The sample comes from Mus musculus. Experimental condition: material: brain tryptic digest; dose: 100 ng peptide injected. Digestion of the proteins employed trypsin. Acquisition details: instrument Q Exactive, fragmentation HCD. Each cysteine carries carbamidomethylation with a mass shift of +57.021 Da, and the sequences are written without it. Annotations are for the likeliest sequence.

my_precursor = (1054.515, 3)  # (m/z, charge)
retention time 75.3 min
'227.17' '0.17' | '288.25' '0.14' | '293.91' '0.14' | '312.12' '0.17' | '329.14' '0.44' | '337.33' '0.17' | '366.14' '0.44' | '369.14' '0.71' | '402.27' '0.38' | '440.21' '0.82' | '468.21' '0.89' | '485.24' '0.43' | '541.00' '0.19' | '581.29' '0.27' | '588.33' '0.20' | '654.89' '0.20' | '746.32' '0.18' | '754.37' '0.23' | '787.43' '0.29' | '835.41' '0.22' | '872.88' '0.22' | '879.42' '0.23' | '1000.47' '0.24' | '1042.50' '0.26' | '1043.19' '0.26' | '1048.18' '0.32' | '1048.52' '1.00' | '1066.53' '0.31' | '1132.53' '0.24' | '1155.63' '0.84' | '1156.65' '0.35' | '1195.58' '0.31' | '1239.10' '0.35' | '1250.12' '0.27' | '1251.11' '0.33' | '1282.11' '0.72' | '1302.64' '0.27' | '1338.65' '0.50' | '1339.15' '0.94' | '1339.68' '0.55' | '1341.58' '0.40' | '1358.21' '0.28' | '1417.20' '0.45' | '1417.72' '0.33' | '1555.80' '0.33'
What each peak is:
ion	m/z
y4+	402.27
y6+	588.33
y8+	787.43
y12+	1155.63
y16++	835.41
y20++	1066.53
y22++	1195.58
y23++	1239.10
y25++	1339.15
y27++	1417.20
b3+	329.14
b5+	485.24
b3-NH3+	312.12
b4-NH3+	369.14
b5-NH3+	468.21
b6-NH3+	581.29
b8-H2O+	754.37
precursor-H2O+++	1048.52
Peptide: QAEGVLSSQ[Deamidated]EYVLSHTEM[Oxidation]PGTLQAADAAIK (moderate); else QAEGVLSSQEYVLSHTEM[Oxidation]PGTLQAADAAIK picked at isotope +1 (very low)
Deamidation and a 13C precursor both add about 1 Da.
From protein: Spectrin beta chain (Sptbn2, Q68FG2); Protein positions: 1183-1212; Precursor neutral mass: 3160.523 Da